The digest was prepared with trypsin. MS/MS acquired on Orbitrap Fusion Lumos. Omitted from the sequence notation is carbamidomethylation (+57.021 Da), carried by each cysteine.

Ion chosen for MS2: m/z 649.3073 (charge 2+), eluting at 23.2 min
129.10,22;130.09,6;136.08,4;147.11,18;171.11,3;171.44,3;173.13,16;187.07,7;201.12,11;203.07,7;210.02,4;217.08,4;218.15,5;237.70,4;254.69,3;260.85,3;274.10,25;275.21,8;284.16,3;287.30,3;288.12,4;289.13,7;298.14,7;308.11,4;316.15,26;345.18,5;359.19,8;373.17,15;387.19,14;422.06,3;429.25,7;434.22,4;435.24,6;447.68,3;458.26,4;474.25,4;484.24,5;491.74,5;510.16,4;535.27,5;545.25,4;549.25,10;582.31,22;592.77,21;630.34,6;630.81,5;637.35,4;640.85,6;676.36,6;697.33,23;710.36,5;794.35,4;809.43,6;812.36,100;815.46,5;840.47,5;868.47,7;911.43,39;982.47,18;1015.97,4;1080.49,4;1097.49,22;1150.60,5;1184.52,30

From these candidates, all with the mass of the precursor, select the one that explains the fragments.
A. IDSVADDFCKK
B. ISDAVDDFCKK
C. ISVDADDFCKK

ISDAVDDFCKK, choice B. In terms of matched b and y ions, the counts are 11 for A, 16 for B and 11 for C.

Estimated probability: 0.99
Explained peaks: 147.11 -> y1 | 275.21 -> y2 | 435.24 -> y3 | 582.31 -> y4 | 697.33 -> y5 | 812.36 -> y6 | 911.43 -> y7 | 982.47 -> y8 | 491.74 -> y8(2+) | 1097.49 -> y9 | 549.25 -> y9(2+) | 1184.52 -> y10 | 592.77 -> y10(2+) | 201.12 -> b2 | 316.15 -> b3 | 387.19 -> b4 | 129.10 -> y1-H2O | 130.09 -> y1-NH3 | 794.35 -> y6-H2O | 298.14 -> b3-H2O | 173.13 -> a2 | 359.19 -> a4 | 171.11 -> int. AV | 187.07 -> int. DA | 203.07 -> int. SD | 274.10 -> int. SDA | 289.13 -> int. CK | 308.11 -> int. FC | 373.17 -> int. SDAV